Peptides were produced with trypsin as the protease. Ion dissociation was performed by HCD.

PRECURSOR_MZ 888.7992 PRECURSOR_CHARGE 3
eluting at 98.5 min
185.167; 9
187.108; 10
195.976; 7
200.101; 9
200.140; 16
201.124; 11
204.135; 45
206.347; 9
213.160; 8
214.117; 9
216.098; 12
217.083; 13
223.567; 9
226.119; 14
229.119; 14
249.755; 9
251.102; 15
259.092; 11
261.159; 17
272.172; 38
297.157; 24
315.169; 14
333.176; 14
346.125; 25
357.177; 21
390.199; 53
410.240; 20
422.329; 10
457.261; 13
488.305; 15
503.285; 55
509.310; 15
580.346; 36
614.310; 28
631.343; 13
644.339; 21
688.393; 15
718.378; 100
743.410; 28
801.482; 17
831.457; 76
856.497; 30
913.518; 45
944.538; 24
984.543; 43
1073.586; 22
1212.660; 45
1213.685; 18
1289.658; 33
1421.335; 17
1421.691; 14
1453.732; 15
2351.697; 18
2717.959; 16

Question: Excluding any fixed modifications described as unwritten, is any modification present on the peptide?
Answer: No reportable modification.

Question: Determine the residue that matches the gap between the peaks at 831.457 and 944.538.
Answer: The interval measures 113.081 and matches leucine or isoleucine (L/I), residue mass 113.084.

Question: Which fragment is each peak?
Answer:
204.135 → y(2) +GK
333.176 → y(3) +E
390.199 → y(4) +G
503.285 → y(5) +L
631.343 → y(6) +Q
718.378 → y(7) +S
831.457 → y(8) +L
944.538 → y(9) +L
1073.586 → y(10) +E
1289.658 → y(12) +SE
509.310 → b(5)
580.346 → b(6) +A
743.410 → b(7) +Y
856.497 → b(8) +L
913.518 → b(9) +G
984.543 → b(10) +A
1212.660 → b(12) +LD
187.108 → y(2)-NH3
315.169 → y(3)-H2O
614.310 → y(6)-NH3
201.124 → LS internal
216.098 → SQ internal
217.083 → SE internal
226.119 → PQ internal
229.119 → LD internal
251.102 → YS internal
259.092 → EE internal
297.157 → PQA internal
346.125 → SEE internal
357.177 → GALD internal
410.240 → PQAL internal
644.339 → PQALAY internal

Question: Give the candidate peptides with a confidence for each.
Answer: VPQALAYLGALDYSEELLSQLGEGK
Certainty: 0.98